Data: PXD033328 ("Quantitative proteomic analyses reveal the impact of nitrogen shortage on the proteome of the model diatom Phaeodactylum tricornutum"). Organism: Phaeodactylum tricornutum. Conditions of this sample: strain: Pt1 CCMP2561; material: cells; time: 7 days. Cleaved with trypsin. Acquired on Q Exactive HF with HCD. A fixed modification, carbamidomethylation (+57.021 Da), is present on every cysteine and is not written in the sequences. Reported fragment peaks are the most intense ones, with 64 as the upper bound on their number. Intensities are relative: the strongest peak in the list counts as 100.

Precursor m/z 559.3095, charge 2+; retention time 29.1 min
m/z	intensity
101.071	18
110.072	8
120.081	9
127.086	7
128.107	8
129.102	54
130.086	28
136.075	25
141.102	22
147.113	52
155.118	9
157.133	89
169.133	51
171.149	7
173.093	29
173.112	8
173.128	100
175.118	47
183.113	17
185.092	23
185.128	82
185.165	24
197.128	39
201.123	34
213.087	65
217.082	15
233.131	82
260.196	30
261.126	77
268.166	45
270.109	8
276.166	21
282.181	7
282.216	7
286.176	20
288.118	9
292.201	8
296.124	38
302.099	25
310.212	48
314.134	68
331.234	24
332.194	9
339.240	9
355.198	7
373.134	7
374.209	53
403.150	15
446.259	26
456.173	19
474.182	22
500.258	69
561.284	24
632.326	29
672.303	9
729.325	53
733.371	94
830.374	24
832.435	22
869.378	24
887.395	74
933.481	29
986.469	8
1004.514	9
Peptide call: IATVTADDALK [secure]
Chemical formula: C48H84N12O18
Mass error: +1.6 ppm
Intensity explained: 35%
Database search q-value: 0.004
Species: Phaeodactylum tricornutum
Cleavage: one end was not made by the enzyme
Stretches of unproven order: none
Peak identities: 129.102 y(1)-H2O | 130.086 y(1)-NH3 | 147.113 y(1) | 157.133 a(2) | 185.128 b(2) | 260.196 y(2) | 268.166 b(3)-H2O | 270.109 int(TAD-H2O) | 286.176 b(3) | 288.118 int(TAD) | 302.099 int(ADD) | 331.234 y(3) | 373.134 int(ADDA) | 446.259 y(4) | 561.284 y(5) | 632.326 y(6) | 733.371 y(7) | 832.435 y(8) | 933.481 y(9) | 1004.514 y(10)